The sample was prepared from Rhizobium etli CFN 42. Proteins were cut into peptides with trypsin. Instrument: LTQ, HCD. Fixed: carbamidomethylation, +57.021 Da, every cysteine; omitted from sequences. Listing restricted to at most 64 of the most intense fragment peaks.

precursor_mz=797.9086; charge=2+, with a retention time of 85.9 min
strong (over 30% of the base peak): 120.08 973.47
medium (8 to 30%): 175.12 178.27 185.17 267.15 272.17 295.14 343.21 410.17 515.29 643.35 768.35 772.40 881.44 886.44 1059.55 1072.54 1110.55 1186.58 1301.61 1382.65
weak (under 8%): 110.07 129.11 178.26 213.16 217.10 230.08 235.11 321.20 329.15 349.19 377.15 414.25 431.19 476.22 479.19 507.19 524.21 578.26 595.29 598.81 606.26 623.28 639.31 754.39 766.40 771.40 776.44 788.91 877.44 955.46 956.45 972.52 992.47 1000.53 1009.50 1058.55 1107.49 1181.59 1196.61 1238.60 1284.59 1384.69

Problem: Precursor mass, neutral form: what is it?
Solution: 1593.803 Da, where the mass equals 2 times (m/z − 1.00728).

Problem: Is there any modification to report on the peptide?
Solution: No.

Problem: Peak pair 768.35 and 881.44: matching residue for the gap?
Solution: Gap 113.09: leucine or isoleucine (L/I), residue mass 113.08.

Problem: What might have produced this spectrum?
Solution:
* LVGSGATQIEYETAR | very strong

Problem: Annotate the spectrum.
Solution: 1382.65: y13, 1110.55: y9, 185.17: a2, 175.12: y1, 881.44: y7, 768.35: y6, 992.47: y8-NH3, 213.16: b2, 1238.60: y11, 1009.50: y8, 639.31: y5, 1181.59: y10

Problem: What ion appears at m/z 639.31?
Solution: m/z 639.31: y5, the last 5 residues (YETAR), charge 1+.

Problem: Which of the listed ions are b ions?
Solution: b2.

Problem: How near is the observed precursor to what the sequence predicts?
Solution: The expected m/z is 797.9072, making the error +1.8 ppm.